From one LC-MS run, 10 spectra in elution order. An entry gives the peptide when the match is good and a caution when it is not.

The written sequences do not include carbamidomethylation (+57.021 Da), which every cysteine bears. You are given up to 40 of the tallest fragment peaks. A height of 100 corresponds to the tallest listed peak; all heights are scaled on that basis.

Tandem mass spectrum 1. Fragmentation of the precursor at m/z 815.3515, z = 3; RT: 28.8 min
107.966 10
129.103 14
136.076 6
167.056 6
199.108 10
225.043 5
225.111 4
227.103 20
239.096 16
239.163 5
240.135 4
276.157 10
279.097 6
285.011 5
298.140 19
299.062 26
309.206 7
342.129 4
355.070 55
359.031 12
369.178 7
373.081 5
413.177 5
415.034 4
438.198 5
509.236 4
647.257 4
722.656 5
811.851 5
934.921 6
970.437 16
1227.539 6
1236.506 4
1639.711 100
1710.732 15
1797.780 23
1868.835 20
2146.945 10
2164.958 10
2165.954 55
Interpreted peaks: 276.16: y2; 1227.54: y11; 1639.71: y16; 1710.73: y17; 1797.78: y18; 1868.84: y19; 934.92: y19++; 970.44: y20++; 2165.95: y22; 722.66: y22+++; 279.10: b2; 647.26: b6; 811.85: y16-NH3++; 199.11: int. PE-CO; 227.10: int. PE; 298.14: int. PEA; 342.13: int. DPE; 369.18: int. PEAA; 413.18: int. PGSGN; 136.08: Y immonium
Ranked matches:
  YDPEAASAPGSGNPCHEASAAQKE (confidence 90%)
PTMs: only the fixed ones
Bonds covered: 8 of 23
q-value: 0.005
Residues the ladder does not order: Y1-D2, P3-E4, P9-N13, P14-Q22, K23-E24

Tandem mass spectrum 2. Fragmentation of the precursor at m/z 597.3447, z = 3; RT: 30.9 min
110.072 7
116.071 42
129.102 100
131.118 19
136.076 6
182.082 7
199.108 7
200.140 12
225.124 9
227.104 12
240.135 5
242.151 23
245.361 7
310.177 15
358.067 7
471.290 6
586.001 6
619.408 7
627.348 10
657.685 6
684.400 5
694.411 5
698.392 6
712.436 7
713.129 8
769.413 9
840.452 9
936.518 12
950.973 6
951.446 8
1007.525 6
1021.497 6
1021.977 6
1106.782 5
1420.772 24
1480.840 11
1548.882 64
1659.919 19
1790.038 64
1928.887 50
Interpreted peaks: 182.08: y1; 310.18: y2; 936.52: y8; 1420.77: y14; 1548.88: y15; 242.15: b2; 712.44: b7; 1480.84: b15; 1659.92: y16-NH3; 225.12: b2-NH3; 136.08: Y immonium
Ranked matches:
  LQKSLAAAAGKQELAKY (confidence 90%)
PTMs: none
Bonds covered: 6 of 16
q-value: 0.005
Residues the ladder does not order: L1-Q2, S4-A7, G10-A15

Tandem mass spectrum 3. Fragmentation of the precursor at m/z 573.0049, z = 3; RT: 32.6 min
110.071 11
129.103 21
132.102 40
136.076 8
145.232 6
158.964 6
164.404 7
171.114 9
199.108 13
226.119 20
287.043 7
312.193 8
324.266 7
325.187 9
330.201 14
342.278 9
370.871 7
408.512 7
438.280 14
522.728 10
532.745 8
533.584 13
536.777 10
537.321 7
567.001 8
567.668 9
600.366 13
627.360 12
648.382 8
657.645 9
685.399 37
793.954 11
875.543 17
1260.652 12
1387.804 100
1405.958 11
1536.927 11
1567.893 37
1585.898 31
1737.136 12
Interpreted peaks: 132.10: y1; 330.20: y3; 648.38: b5; 875.54: b7; 438.28: b7++; 600.37: b10++; 1387.80: b12; 1585.90: b14; 312.19: y3-H2O; 685.40: b12-H2O++; 1567.89: b14-H2O; 567.00: precursor-H2O+++; 171.11: int. TP-CO; 199.11: int. TP; 226.12: int. PQ; 325.19: int. VPQ; 136.08: Y immonium
Ranked matches:
  VRYTKKVPQVSTPTL (confidence 90%)
PTMs: none
Bonds covered: 5 of 14
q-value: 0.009
Residues the ladder does not order: V1-K5, K6-V7, P8-V10, S11-T12, P13-T14

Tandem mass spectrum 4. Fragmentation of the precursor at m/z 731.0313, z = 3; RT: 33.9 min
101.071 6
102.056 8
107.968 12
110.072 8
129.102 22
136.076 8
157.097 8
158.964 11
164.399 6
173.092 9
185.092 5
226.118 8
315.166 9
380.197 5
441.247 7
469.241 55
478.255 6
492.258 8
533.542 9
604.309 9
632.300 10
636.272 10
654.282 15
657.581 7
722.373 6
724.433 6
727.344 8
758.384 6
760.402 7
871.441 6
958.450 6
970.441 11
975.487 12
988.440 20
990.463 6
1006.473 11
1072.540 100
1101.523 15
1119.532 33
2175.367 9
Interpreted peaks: 315.17: y3; 469.24: y5; 632.30: y6; 760.40: y7; 975.49: y9; 1072.54: y10; 654.28: b6; 1006.47: b10; 1119.53: b11; 871.44: y8-NH3; 958.45: y9-NH3; 636.27: b6-H2O; 988.44: b10-H2O; 1101.52: b11-H2O; 102.06: a1; 173.09: a2; 157.10: int. PS-CO; 185.09: int. PS; 226.12: int. PQ; 441.25: int. PSQK; 604.31: int. PSQKY; 101.07: Q immonium; 110.07: H immonium; 136.08: Y immonium
Ranked matches:
  EATNTHPPASLPSQKYPGPQA (confidence 90%)
PTMs: none
Bonds covered: 8 of 20
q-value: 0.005
Residues the ladder does not order: E1-H6, P7-S10, S13-Q14, P17-G18, P19-A21

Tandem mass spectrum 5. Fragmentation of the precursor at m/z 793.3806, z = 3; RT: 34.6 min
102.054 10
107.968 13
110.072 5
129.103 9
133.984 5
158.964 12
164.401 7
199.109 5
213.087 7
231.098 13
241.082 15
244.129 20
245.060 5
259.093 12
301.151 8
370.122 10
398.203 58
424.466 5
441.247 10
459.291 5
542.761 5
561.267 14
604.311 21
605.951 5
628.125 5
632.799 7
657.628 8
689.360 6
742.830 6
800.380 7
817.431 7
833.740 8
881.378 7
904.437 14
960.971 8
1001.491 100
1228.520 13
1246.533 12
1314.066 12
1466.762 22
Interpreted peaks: 244.13: y2; 301.15: y3; 398.20: y4; 561.27: y5; 689.36: y6; 1466.76: y14; 259.09: b2; 241.08: b2-H2O; 370.12: b3-H2O; 1246.53: b12-H2O; 102.05: a1; 231.10: a2; 441.25: int. PSQK; 604.31: int. PSQKY; 110.07: H immonium
Ranked matches:
  EEEATNTHPPASLPSQKYPGPQ (confidence 90%)
PTMs: none
Bonds covered: 7 of 21
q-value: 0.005
Residues the ladder does not order: E3-H8, P9-Q16, P21-Q22

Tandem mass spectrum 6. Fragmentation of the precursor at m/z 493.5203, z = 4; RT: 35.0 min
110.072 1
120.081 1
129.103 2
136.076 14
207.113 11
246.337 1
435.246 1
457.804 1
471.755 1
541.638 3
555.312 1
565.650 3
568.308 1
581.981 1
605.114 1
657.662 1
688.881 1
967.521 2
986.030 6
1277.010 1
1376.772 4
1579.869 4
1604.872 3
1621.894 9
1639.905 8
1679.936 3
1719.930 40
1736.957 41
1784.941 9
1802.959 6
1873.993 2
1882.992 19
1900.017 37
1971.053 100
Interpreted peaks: 1376.77: y12; 688.88: y12++; 1679.94: y14; 1736.96: y15; 1900.02: y16; 1719.93: y15-NH3; 1882.99: y16-NH3; 207.11: a2; 986.03: precursor++; 1971.05: precursor; 120.08: F immonium; 136.08: Y immonium
Ranked matches:
  AYGFRGPGPQLRRGWRP (confidence 75%)

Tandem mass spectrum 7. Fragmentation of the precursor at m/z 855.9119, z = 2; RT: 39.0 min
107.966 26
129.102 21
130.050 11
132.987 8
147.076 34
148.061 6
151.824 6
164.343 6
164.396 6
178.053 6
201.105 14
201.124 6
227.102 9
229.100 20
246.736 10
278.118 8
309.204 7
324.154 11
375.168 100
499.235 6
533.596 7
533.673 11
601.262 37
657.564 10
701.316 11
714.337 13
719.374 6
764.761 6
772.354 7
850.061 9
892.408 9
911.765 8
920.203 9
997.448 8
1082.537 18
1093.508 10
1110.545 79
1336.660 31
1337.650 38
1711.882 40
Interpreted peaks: 147.08: y1; 278.12: y2; 375.17: y3; 601.26: y5; 714.34: y6; 701.32: b7; 499.24: b10++; 1110.55: b11; 1336.66: b13; 130.05: y1-NH3; 1093.51: b11-NH3; 201.11: int. PM-CO; 227.10: int. PE; 229.10: int. PM; 324.15: int. PEP
Ranked matches:
  EATDGARPQALPEPMQ (confidence 90%)
PTMs: none
Bonds covered: 6 of 15
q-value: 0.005
Residues the ladder does not order: E1-R7, P8-A10, P12-E13

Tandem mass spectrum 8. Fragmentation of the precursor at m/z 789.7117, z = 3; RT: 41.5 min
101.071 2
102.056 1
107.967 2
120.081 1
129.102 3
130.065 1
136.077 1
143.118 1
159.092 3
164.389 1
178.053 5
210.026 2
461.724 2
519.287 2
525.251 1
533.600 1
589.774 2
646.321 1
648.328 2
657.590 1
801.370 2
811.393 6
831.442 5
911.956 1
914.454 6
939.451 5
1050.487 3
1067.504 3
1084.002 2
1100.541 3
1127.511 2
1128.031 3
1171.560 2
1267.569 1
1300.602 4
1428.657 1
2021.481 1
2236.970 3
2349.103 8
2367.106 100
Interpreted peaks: 519.29: y4; 648.33: y5; 811.39: y6; 939.45: y7; 1067.50: y8; 1267.57: y10; 1084.00: y17++; 1127.51: y18++; 801.37: b7; 914.45: b8; 1100.54: b9; 1171.56: b10; 1300.60: b11; 1428.66: b12; 1050.49: y8-NH3; 525.25: y8-H2O++; 589.77: y9-H2O++; 2236.97: y18-NH3; 2367.11: precursor; 101.07: Q immonium; 102.06: E immonium; 136.08: Y immonium; 159.09: W immonium
Ranked matches:
  LSDDDRVIWAEQQYEKERS (confidence 99%)
PTMs: none
Bonds covered: 11 of 18
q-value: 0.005
Residues the ladder does not order: D3-V7, K16-S19

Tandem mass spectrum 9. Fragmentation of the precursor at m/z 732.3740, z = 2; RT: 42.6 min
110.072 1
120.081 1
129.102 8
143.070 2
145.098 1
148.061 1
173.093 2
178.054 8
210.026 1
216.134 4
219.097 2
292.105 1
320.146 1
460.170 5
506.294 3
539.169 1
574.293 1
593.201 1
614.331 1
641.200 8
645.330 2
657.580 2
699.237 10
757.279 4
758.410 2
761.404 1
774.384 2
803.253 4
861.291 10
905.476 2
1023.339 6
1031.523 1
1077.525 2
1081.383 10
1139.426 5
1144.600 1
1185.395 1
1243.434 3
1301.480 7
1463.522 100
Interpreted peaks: 148.06: y1; 219.10: y2; 320.15: y3; 761.40: y7; 216.13: b2; 774.38: b7; 1031.52: b9; 1144.60: b10
Ranked matches:
  SKMDQLAKELTAE (confidence 90%)
PTMs: none
Bonds covered: 7 of 12
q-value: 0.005
Residues the ladder does not order: S1-K2, M3-L6, K8-E9

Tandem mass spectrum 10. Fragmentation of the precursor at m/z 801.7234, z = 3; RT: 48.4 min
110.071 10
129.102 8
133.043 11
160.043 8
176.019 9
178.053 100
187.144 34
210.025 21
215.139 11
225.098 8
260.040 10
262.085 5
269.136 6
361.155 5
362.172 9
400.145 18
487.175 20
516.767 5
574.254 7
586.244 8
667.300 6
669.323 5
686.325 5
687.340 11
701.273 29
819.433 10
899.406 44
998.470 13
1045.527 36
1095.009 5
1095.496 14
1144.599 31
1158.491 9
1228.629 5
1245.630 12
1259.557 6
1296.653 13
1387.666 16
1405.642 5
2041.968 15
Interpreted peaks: 400.15: y3; 487.18: y4; 586.24: y5; 701.27: y6; 899.41: y8; 998.47: y9; 1158.49: y10; 1259.56: y11; 2041.97: y18; 1095.01: y19++; 215.14: b2; 362.17: b3; 819.43: b7; 1045.53: b9; 1144.60: b10; 1245.63: b11; 1228.63: b11-NH3; 1387.67: b12-H2O; 187.14: a2; 225.10: int. SH; 262.09: int. TC; 110.07: H immonium; 133.04: C(cam) immonium
Ranked matches:
  TLM[Oxidation]ISRTPEVTCVVVDVSHED (confidence 99%)
PTMs: oxidation on M3
Bonds covered: 12 of 20
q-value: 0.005
Residues the ladder does not order: T1-L2, I4-T7, P8-E9, H19-D21

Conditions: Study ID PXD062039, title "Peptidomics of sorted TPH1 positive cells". The sample is from Homo sapiens. The workflow contained no protease digestion step. MS/MS acquired on Q Exactive.